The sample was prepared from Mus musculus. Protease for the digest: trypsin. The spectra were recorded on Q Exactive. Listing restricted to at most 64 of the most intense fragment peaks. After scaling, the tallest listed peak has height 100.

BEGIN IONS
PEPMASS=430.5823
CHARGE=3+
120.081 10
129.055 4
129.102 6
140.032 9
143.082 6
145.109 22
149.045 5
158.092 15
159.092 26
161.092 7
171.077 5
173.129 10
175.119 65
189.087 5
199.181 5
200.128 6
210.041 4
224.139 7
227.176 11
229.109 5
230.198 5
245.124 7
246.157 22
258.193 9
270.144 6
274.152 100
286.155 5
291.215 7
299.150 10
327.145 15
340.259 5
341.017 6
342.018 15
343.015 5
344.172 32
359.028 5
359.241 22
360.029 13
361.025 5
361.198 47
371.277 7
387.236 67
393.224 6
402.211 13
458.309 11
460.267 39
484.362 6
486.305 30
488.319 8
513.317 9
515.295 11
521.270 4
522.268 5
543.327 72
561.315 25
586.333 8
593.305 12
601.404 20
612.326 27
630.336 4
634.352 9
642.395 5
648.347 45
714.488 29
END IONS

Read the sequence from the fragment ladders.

The neutral mass is 1288.725 Da for the 3+ precursor at m/z 430.5823.

y-ion ladder, read starting at the C-terminus, from H2O plus a proton (19.018):
y1 175.119: +156.101 = R
y2 361.198: +186.079 = W
y3 460.267: +99.069 = V
y4 561.315: +101.048 = T
y5 648.347: +87.032 = S
Step from the last y ion to MH+: 641.39 = unidentified residues

We read the b series from the N-terminus, starting from a proton (1.007):
b1 274.152: +273.145 = E with the terminal +144.10
b2 387.236: +113.084 = L/I
b3 486.305: +99.069 = V
b4 543.327: +57.022 = G
b5 642.395: +99.068 = V

It matches [iTRAQ4plex]-EIVGVSTVWR, which is 1288.726 Da by calculation. Note that the steps do not separate L from I.

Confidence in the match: very high, 99%
Peak labels: {"175.119": "y1+", "361.198": "y2+", "460.267": "y3+", "561.315": "y4+", "648.347": "y5+", "274.152": "b1+", "387.236": "b2+", "486.305": "b3+", "543.327": "b4+", "642.395": "b5+", "158.092": "y1-NH3+", "344.172": "y2-NH3+", "630.336": "y5-H2O+", "246.157": "a1+", "359.241": "a2+", "458.309": "a3+", "161.092": "int. ST-CO", "171.077": "int. ST-H2O", "189.087": "int. ST", "286.155": "int. VW", "159.092": "imm W", "145.109": "cleaved tag"}